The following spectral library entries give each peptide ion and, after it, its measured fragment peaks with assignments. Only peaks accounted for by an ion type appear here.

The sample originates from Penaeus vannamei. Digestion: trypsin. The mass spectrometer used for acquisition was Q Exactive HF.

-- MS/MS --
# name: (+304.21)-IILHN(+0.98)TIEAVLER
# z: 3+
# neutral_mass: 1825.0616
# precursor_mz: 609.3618
Peak m/z, height, annotation
110.072, 9999, immonium H
175.119, 2286, y1
251.150, 599, int(LH)
253.092, 1211, int(HN(+0.98))
390.299, 647, a1
391.264, 906, b4^2
418.295, 5869, b1
448.778, 1759, b5^2
490.296, 740, b6-H2O^2
499.301, 855, b6^2
531.379, 5566, b2
587.350, 1522, y5
591.808, 1128, y10^2
616.466, 506, a3
644.462, 4602, b3
655.888, 612, b9^2
716.392, 1817, y6
829.479, 1629, y7
930.527, 3120, y8
1045.552, 3210, y9
Reliability: 99%

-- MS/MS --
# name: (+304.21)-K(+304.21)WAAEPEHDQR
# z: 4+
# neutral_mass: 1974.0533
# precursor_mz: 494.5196
Peak m/z, height, annotation
102.055, 1623, immonium E
110.071, 6674, immonium H
159.091, 2401, immonium W
175.119, 2949, y1
278.134, 2153, y4^2
303.177, 9999, y2
305.210, 2031, intact tag
369.257, 7851, b1^2
391.182, 2751, y6^2
418.202, 1532, y3
462.297, 4084, b2^2
497.815, 6503, b3^2
533.334, 4130, b4^2
555.262, 3762, y4
597.856, 4223, b5^2
684.302, 1407, y5
781.359, 4831, y6
Reliability: 99%

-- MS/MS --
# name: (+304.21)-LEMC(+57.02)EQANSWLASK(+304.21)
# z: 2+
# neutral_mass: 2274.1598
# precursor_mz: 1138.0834
Peak m/z, height, annotation
159.091, 3102, immonium W
305.210, 6833, intact tag
418.294, 9999, b1
451.315, 6868, y1
538.347, 5773, y2
547.336, 7599, b2
609.384, 5125, y3
678.374, 3239, b3
722.467, 2523, y4
838.409, 1623, b4
967.446, 2816, b5
1095.506, 3444, b6
1166.555, 2093, b7
1367.623, 1653, b9
Reliability: 99%

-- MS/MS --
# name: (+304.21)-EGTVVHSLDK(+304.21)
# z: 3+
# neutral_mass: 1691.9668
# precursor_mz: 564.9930
Peak m/z, height, annotation
110.071, 9999, immonium H
225.097, 1101, int(HS)
434.249, 1540, b1
443.255, 1244, y5-H2O^2
451.312, 4698, y1
452.256, 1862, y5^2
464.261, 1734, b6^2
498.769, 992, b7-H2O^2
507.776, 1357, b7^2
558.985, 1006, prec-H2O^3
559.321, 1487, prec-NH3^3
574.302, 1024, b3-H2O
592.319, 2855, b3
663.390, 654, a4
673.375, 899, b4-H2O
679.427, 1527, y3
691.386, 5256, b4
766.457, 3451, y4
790.455, 5265, b5
903.513, 879, y5
Reliability: 99%